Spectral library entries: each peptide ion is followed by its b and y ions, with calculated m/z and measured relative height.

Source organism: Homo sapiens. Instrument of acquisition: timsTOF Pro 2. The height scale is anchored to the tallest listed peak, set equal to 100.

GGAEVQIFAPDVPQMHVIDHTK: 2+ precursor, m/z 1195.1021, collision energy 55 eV
(315.130, 40) [b4] (414.198, 12) [b5] (542.257, 33) [b6] (655.341, 61) [b7] (802.409, 100) [b8]
(849.458, 11) [y7] (873.446, 48) [b9] (980.498, 40) [y8] (1085.526, 16) [b11] (1205.609, 41) [y10]
(1516.758, 11) [y13]

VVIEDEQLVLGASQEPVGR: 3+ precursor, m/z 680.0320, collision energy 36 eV
(312.228, 30) [b3] (386.701, 100) [y7^2+] (428.262, 48) [y4] (556.298, 45) [b5] (557.304, 73) [y5]
(685.340, 25) [b6] (685.363, 91) [y6] (772.395, 45) [y7] (799.413, 36) [y15^2+] (813.399, 35) [b7]
(843.432, 65) [y8] (900.453, 99) [y9] (926.483, 30) [b8] (1013.537, 12) [y10] (1025.551, 43) [b9]
(1112.606, 58) [y11]

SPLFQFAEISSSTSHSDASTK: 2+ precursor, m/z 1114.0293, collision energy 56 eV
(298.176, 56) [b3] (406.230, 77) [y4] (445.245, 75) [b4] (573.303, 63) [b5] (608.289, 58) [y6]
(720.372, 31) [b6] (745.348, 43) [y7] (791.409, 100) [b7] (832.380, 74) [y8] (920.451, 49) [b8]
(933.427, 29) [y9] (1020.459, 48) [y10] (1033.535, 41) [b9] (1107.491, 56) [y11] (1194.523, 59) [y12]
(1307.607, 57) [y13] (1507.687, 35) [y15]

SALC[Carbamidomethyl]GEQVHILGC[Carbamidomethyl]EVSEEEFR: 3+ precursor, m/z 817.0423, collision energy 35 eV
(272.160, 64) [b3] (432.191, 67) [b4] (448.211, 100) [y7^2+] (548.266, 66) [b10^2+] (580.273, 47) [y4]
(709.315, 12) [y5] (713.334, 80) [b13^2+] (734.343, 6) [y12^2+] (796.347, 47) [y6] (827.390, 46) [b15^2+]
(895.416, 96) [y7] (916.436, 61) [y15^2+] (1009.468, 62) [y17^2+] (1024.458, 32) [y8] (1089.483, 69) [y18^2+]
(1146.025, 55) [y19^2+] (1208.609, 78) [b11] (1241.510, 34) [y10] (1354.594, 14) [y11]

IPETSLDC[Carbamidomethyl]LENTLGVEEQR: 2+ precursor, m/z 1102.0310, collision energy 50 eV
(303.178, 100) [y2] (340.187, 60) [b3] (432.220, 44) [y3] (561.263, 44) [y4] (641.350, 65) [b6]
(660.331, 30) [y5] (717.353, 24) [y6] (830.437, 4) [y7] (931.484, 33) [y8] (1045.527, 85) [y9]
(1373.625, 38) [b12] (1543.731, 30) [b14]

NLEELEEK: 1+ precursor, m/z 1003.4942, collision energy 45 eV
(357.177, 100) [b3] (518.282, 23) [y4] (599.304, 16) [b5] (647.325, 99) [y5] (728.346, 9) [b6]
(776.367, 42) [y6] (857.389, 45) [b7] (889.451, 62) [y7]

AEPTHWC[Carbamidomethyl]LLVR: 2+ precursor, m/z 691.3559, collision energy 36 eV
(387.271, 46) [y3] (399.187, 61) [b4] (500.355, 52) [y4] (536.246, 57) [b5] (660.386, 100) [y5]
(846.465, 85) [y6] (983.524, 68) [y7] (1084.572, 17) [y8] (1181.625, 38) [y9]

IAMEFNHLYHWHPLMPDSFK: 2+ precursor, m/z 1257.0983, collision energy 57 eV
(496.240, 100) [y4] (593.293, 66) [y5] (724.333, 53) [y6] (934.470, 85) [y8] (1071.529, 71) [y9]
(1119.529, 26) [b9] (1256.588, 75) [b10] (1257.609, 59) [y10] (1394.667, 64) [y11]

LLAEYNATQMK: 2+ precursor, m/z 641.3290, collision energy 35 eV
(298.213, 21) [b3] (427.255, 23) [b4] (578.297, 33) [y5] (692.340, 30) [y6] (704.361, 52) [b6]
(855.403, 100) [y7] (876.446, 55) [b8] (1004.505, 40) [b9] (1055.483, 59) [y9] (1168.567, 11) [y10]

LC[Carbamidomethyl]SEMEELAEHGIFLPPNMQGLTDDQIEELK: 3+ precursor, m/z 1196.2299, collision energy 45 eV
(361.154, 33) [b3] (389.239, 66) [y3] (823.863, 48) [b14^2+] (865.917, 29) [y15^2+] (874.452, 38) [y7]
(879.322, 54) [b7] (880.405, 75) [b15^2+] (914.443, 100) [y16^2+] (970.985, 66) [y17^2+] (989.479, 33) [y8]
(1044.520, 34) [y18^2+] (1090.526, 29) [y9] (1100.000, 41) [b19^2+] (1499.651, 30) [b13]

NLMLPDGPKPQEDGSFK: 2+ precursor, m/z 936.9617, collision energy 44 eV
(294.181, 62) [y2] (359.175, 100) [b3] (472.259, 74) [b4] (684.339, 52) [b6] (741.360, 47) [b7]
(907.416, 62) [y8] (966.508, 27) [b9] (1304.612, 28) [y12] (1401.664, 28) [y13]

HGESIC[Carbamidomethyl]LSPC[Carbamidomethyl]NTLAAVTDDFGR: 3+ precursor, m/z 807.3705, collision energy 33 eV
(379.209, 98) [y3] (440.712, 55) [y8^2+] (494.236, 34) [y4] (524.246, 93) [b5] (609.263, 89) [y5]
(678.787, 64) [b12^2+] (684.277, 40) [b6] (710.310, 55) [y6] (735.329, 44) [b13^2+] (768.859, 71) [y14^2+]
(770.848, 58) [b14^2+] (797.361, 86) [b7] (809.379, 58) [y7] (880.416, 41) [y8] (884.393, 52) [b8]
(951.453, 100) [y9] (1064.537, 38) [y10] (1141.476, 65) [b10] (1165.585, 27) [y11] (1255.519, 10) [b11]

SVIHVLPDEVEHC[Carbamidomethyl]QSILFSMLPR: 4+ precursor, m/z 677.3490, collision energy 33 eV
(437.251, 76) [b4] (516.296, 95) [y4] (536.319, 31) [b5] (603.328, 67) [y5] (649.403, 61) [b6]
(750.397, 100) [y6] (863.481, 63) [y7] (922.454, 77) [b16^2+] (923.453, 90) [y15^2+]